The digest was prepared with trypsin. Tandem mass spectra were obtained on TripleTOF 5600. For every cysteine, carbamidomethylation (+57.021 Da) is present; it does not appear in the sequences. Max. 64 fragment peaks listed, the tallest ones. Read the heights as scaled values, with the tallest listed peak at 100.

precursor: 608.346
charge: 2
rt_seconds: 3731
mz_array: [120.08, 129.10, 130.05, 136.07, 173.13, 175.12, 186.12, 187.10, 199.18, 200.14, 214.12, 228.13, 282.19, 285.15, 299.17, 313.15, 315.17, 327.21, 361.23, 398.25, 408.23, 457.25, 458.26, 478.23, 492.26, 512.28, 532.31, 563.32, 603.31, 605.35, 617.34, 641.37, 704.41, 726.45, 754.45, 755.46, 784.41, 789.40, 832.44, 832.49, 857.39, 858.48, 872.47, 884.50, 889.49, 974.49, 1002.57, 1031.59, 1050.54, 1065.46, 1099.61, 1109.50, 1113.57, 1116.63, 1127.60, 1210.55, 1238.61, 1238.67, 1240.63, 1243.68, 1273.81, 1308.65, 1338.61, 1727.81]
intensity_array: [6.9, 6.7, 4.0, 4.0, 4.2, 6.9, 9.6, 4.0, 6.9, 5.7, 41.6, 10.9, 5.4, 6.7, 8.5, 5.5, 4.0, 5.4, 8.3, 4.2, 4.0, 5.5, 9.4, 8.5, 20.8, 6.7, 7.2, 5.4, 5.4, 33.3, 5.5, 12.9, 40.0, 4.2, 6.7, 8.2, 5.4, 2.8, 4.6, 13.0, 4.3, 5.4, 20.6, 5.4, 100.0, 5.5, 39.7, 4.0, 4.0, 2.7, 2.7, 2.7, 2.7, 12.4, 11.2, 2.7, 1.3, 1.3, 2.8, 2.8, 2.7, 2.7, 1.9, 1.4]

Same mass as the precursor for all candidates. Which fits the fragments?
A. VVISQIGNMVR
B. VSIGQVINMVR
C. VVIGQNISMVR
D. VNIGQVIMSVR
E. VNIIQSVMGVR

D - VNIGQVIMSVR. The matched b and y ions number 2 for A, 2 for B, 4 for C, 12 for D and 7 for E.

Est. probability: 99%
Explained peaks: y1 (175.12), a2 (186.12), b2 (214.12), internal NI (228.13), b3 (327.21), y3 (361.23), y7-NH3(2+) (408.23), y4 (492.26), b5 (512.28), y5 (605.35), y6 (704.41), y7 (832.49), y8-NH3 (872.47), y8 (889.49), y9 (1002.57), y10-NH3 (1099.61), y10 (1116.63)